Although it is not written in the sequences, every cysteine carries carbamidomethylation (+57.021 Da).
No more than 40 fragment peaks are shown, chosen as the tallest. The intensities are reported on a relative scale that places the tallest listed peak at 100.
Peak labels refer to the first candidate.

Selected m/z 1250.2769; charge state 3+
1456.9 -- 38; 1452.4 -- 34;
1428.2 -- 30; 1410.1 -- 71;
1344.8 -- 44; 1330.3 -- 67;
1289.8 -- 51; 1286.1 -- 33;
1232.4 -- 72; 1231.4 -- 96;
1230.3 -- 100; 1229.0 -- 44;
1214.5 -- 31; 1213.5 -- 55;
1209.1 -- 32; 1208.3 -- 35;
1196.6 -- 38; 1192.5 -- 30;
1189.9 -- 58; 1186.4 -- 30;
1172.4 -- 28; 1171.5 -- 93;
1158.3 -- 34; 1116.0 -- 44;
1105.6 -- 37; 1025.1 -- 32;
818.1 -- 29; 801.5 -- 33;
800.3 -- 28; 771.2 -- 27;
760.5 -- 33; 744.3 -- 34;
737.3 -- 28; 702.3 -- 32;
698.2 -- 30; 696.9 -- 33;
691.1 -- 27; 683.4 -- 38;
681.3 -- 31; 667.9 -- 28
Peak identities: 1171.5: y11; 667.9: y12^2 +Y; 1158.3: y20^2; 1186.4: y21^2 +G; 1230.3: y22^2 +S; 1330.3: y24^2 +SL; 1208.3: b23^2; 1289.8: b24^2 +Y; 1452.4: b27^2 +PDL; 1172.4: y11+i
Suggested sequence: LGLPGLATFGYSLSGQM[+15.9949]DVDDNFYPDLLVGSLSDR (0.55)
Precursor neutral mass: 3747.809 Da

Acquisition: Sampled organism(s): Equus caballus. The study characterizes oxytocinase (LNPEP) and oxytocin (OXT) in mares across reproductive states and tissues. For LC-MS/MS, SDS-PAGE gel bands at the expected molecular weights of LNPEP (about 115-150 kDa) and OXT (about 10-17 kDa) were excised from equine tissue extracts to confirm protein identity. Digestion: trypsin. The instrument was Orbitrap Fusion. The fragment scans are low resolution (about ±0.5 m/z).